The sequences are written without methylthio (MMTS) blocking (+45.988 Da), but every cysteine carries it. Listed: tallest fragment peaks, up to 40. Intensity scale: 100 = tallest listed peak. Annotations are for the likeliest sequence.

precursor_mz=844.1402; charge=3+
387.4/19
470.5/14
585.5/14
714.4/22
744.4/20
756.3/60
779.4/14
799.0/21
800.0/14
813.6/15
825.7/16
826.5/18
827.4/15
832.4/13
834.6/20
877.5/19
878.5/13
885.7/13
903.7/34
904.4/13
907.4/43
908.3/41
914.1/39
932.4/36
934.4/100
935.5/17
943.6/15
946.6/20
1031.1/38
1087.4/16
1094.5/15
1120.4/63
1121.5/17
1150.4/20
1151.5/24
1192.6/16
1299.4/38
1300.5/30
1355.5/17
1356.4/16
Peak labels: b5 or y5 (585.5); y6 or b6 (714.4); b14++ (799.0); b7 (813.6); y7 (877.5); y7 iso1 (878.5); y8 (934.4); y8 iso1 (935.5); b18++ (1031.1); y9 (1120.4); y9 iso1 (1121.5); b21++ (1192.6)
Candidate sequences:
- IKPFVEVSVGQLLWGYEDPLLK (confidence 0.90)
PTMs: none
Formula: C122H188N26O32
Theoretical neutral mass: 2529.3883 Da
Intensity explained: 35%
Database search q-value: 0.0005
Order not fixed by the main ion series: I1-V7, S8-L13, Y16-D18, P19-L21

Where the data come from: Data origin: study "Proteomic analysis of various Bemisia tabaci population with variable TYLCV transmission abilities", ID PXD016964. Source organism: Bemisia tabaci. Experimental condition: material: whole adult insects; medium: cotton seedlings. Digestion protease: trypsin. The measurements were made on LTQ Orbitrap Velos. Fragment m/z values are accurate only to about 0.5.